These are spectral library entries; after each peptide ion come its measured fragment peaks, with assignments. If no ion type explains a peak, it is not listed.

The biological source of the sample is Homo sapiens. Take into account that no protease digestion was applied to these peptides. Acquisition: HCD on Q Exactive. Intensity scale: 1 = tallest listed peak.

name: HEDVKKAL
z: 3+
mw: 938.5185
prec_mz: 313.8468
mz: [72.082, 84.045, 84.081, 86.097, 88.040, 102.055, 110.072, 132.102, 200.140, 203.139, 221.654, 228.171, 230.168, 239.114, 249.099, 267.109, 271.191, 279.702, 296.151, 328.235, 331.234, 356.266, 360.690, 364.125, 369.201, 382.136, 392.730, 396.205, 404.719, 427.305, 441.317, 459.329, 481.206, 609.301]
rel_int: [0.773, 0.051, 0.212, 0.918, 0.011, 0.027, 0.560, 0.125, 0.023, 0.023, 0.022, 0.039, 0.020, 0.045, 0.042, 0.211, 0.032, 1.000, 0.038, 0.028, 0.178, 0.010, 0.011, 0.460, 0.090, 0.851, 0.020, 0.030, 0.047, 0.022, 0.025, 0.390, 0.055, 0.038]
ion: ["immonium V", "immonium E-H2O", "immonium K-NH3", "immonium L/I", "immonium D", "immonium E", "immonium H", "y1", "int. KA", "y2", "y4-NH3^2", "int. VK", "y4^2", "a2", "b2-H2O", "b2", "y5-NH3^2", "y5^2", "b5-H2O^2", "int. KKA", "y3", "int. VKK", "b6-NH3^2", "b3-H2O", "b6^2", "b3", "y7-H2O^2", "b7-NH3^2", "b7^2", "int. VKKA", "y4-H2O", "y4", "b4", "b5"]
Posterior probability: 0.99